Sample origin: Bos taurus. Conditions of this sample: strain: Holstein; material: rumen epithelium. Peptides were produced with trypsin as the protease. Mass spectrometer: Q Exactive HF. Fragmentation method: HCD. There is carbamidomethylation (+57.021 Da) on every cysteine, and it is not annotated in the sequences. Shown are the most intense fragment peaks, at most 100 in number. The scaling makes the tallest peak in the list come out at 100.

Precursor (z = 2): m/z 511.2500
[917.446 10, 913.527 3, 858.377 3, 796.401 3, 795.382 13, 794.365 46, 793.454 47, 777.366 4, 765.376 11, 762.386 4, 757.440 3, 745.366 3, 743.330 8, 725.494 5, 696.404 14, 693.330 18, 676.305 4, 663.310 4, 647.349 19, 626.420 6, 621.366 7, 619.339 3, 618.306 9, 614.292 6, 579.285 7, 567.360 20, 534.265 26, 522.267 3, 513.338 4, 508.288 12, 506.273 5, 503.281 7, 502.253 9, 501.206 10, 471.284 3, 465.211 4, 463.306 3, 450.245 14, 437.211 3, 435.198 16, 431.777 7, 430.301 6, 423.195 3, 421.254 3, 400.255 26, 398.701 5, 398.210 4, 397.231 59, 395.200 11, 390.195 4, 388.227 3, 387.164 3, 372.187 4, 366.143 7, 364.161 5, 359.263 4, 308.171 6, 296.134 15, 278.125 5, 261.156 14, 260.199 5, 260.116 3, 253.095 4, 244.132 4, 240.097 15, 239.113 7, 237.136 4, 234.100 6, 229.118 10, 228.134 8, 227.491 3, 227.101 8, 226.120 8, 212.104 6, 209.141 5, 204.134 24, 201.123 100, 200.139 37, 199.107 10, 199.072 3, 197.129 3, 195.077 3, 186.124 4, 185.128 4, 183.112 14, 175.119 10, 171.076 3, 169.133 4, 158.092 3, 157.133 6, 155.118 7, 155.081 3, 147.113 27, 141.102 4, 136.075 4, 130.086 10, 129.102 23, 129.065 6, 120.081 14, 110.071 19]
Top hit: QQFDLENK (0.90) / NLTNEGAFR (0.05)
Another sequence also explains some of the peaks.
Precursor mass error: -2.1 ppm | Bond coverage: 6 of 7 | Order not fixed by the main ion series: none
Ion assignments (first sequence): [(120.08, "immonium F"), (129.10, "y1-H2O"), (130.09, "y1-NH3"), (147.11, "y1"), (239.11, "b2-H2O"), (240.10, "b2-NH3"), (244.13, "y2-NH3"), (261.16, "y2"), (372.19, "y3-H2O"), (387.16, "b3-NH3"), (390.20, "y3"), (501.21, "b4-H2O"), (502.25, "p-H2O 2+"), (503.28, "y4"), (614.29, "b5-H2O"), (618.31, "y5"), (743.33, "b6-H2O"), (765.38, "y6")]
Probable co-eluting peptide: GTHVIIPVGK [z=2] - y2 204.13, b3 296.13, b4 395.20, y4 400.26, b5 508.29, y5 513.34, b6 621.37, y6 626.42, y7 725.49